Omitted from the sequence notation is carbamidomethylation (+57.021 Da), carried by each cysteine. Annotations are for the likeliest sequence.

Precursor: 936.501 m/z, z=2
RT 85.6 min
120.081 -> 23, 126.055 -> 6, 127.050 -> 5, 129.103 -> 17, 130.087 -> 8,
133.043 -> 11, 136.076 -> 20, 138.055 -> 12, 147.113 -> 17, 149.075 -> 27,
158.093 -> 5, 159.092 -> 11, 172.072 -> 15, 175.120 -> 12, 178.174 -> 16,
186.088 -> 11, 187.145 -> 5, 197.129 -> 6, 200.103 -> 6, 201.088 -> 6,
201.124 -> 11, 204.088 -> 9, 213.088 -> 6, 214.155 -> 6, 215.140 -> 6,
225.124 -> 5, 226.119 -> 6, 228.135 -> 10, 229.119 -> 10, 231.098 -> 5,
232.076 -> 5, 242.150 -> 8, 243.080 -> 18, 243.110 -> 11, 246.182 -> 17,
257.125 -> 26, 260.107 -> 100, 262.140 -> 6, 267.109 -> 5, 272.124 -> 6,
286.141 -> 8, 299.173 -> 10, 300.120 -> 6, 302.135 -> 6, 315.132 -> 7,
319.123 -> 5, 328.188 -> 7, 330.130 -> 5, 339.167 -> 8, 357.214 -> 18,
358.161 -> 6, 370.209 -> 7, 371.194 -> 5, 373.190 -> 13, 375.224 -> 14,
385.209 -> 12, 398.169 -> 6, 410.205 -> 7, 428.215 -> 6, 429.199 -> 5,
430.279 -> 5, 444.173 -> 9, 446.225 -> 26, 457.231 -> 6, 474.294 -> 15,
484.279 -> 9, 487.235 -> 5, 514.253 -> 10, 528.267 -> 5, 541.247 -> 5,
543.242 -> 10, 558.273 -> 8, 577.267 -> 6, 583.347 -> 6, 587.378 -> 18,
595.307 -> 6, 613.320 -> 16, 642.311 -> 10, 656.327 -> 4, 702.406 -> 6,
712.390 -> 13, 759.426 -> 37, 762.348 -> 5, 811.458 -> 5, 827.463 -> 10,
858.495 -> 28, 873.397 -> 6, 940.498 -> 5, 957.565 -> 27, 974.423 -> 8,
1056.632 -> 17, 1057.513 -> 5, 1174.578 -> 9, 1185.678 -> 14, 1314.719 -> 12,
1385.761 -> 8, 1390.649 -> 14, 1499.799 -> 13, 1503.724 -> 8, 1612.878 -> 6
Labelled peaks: 129.103 y1-H2O; 130.087 y1-NH3; 147.113 y1; 243.080 b2-NH3; 246.182 y2; 260.107 b2; 272.124 internal VGD; 286.141 internal GDL; 299.173 internal LNA; 315.132 internal NAE; 328.188 internal EVV; 330.130 internal AEE; 357.214 y3-H2O; 358.161 internal EEV; 371.194 internal VVGD; 373.190 b3; 375.224 y3; 385.209 internal VGDL; 428.215 internal LNAE; 429.199 internal AEEV; 444.173 internal NAEE; 457.231 internal EEVV; 474.294 y4; 487.235 b4; 541.247 b5-NH3; 558.273 b5; 587.378 y5; 702.406 y6; 759.426 y7; 858.495 y8; 957.565 y9; 1056.632 y10; 1185.678 y11; 1314.719 y12; 1385.761 y13; 1499.799 y14; 1612.878 y15
Plausible peptides:
1. MQLNAEEVVVGDLVEVK, weak
2. MQINAEEVVVGDLVEVK, weak
I/L variants: identical fragment masses.
Precursor neutral mass: 1870.987 Da

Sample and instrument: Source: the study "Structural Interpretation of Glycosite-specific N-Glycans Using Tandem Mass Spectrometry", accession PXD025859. Recorded for this sample: organism: Mus musculus; material: brain; treatment: untreated; extract: MAX glycopeptide enrichment. Enzyme used for proteolysis: trypsin. Acquired on Orbitrap Fusion Lumos with HCD.